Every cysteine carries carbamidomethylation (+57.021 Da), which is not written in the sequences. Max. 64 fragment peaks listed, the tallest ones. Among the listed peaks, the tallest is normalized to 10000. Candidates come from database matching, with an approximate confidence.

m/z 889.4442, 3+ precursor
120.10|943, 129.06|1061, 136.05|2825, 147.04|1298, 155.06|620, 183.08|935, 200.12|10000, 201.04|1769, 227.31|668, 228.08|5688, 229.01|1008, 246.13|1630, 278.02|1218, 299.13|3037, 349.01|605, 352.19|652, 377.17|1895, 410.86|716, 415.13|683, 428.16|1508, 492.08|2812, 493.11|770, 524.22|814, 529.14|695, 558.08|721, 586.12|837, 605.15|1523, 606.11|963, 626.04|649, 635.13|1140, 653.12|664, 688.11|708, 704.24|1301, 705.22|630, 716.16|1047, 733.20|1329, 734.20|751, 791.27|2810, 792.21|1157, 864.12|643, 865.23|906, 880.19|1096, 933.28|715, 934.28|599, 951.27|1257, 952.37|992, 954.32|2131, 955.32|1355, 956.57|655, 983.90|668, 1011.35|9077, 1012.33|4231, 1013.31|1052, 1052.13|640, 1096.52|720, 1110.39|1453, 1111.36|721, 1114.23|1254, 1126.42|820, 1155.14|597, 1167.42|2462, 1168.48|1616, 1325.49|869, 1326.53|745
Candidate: NIAETGFFAYNLGTGVGYSVLDMVK
Confidence in the match: firm, 99%
Modified residues: none
Formula: C122H184N28O37S
Theoretical neutral mass: 2665.3098 Da
Mass error: +0.4 ppm
Share of listed intensity explained: 75%
Backbone bonds with an ion: 21 of 24
From protein: UDP-glucose 4-epimerase (Gale, Q9W0P5)
Position in protein: 261-285
Residues the ladder does not order: N1-A3, N11-L12
Peaks accounted for: 136.05 = imm(Y); 147.04 = y1; 200.12 = a2; 228.08 = b2 or y2-H2O; 246.13 = y2; 299.13 = b3; 377.17 = y3; 428.16 = b4; 492.08 = y4; 493.11 = y4 M+1; 529.14 = b5; 586.12 = b6; 605.15 = y5; 635.13 = y12++; 704.24 = y6; 716.16 = b7-NH3; 733.20 = b7; 734.20 = b7 M+1; 791.27 = y7; 792.21 = y7 M+1; 880.19 = b8; 933.28 = b9-H2O; 951.27 = b9; 954.32 = y8; 955.32 = y8 M+1; 1011.35 = y9; 1012.33 = y9 M+1; 1110.39 = y10; 1111.36 = y10 M+1; 1114.23 = b10; 1167.42 = y11; 1168.48 = y11 M+1; 1325.49 = y13; 1326.53 = y13 M+1

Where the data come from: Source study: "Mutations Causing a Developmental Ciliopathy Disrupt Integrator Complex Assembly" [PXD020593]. The study covers Drosophila melanogaster and Homo sapiens. Experimental condition: strain: S2. Digestion protease: trypsin. Acquisition was done on Orbitrap Fusion. Fragment m/z values are accurate only to about 0.5.